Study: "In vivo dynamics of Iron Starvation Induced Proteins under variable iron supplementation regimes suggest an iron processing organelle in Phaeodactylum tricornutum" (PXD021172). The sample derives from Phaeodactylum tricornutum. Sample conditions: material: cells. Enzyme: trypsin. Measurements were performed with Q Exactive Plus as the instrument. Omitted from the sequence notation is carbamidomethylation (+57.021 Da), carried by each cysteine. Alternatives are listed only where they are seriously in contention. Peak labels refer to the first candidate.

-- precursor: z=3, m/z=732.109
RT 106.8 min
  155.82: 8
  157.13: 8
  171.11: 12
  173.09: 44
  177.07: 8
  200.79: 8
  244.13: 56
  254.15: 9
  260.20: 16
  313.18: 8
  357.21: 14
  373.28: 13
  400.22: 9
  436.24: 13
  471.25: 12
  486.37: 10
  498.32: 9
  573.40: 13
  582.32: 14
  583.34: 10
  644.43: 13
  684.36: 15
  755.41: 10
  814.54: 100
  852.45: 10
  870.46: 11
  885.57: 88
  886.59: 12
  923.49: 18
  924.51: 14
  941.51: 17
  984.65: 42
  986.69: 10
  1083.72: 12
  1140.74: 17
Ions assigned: [(260.20, "y2 +LK"), (373.28, "y3 +L"), (486.37, "y4 +L"), (573.40, "y5 +S"), (644.43, "y6 +A"), (814.54, "y8 +GI"), (885.57, "y9 +A"), (984.65, "y10 +V"), (1083.72, "y11 +V"), (1140.74, "y12 +G"), (173.09, "b2 +TA"), (244.13, "b3 +A"), (357.21, "b4 +L"), (870.46, "b11"), (941.51, "b12 +A"), (582.32, "b7-18"), (852.45, "b11-18"), (923.49, "b12-18"), (171.11, "int(LG)")]
Suggested sequence: TAALGSVGAAAAIGVVAGIASLLLK [0.99]
PTMs: none
Chemical formula: C99H176N26O29
Calculated mass: 2193.3097 Da
Explained intensity: 76%
Cleavages seen: 15 of 24
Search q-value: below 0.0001
Protein match: Uncharacterized protein (PTTT1_LOCUS36367, A0A8J9SDW1)
Residues: 37-61
Species: Phaeodactylum tricornutum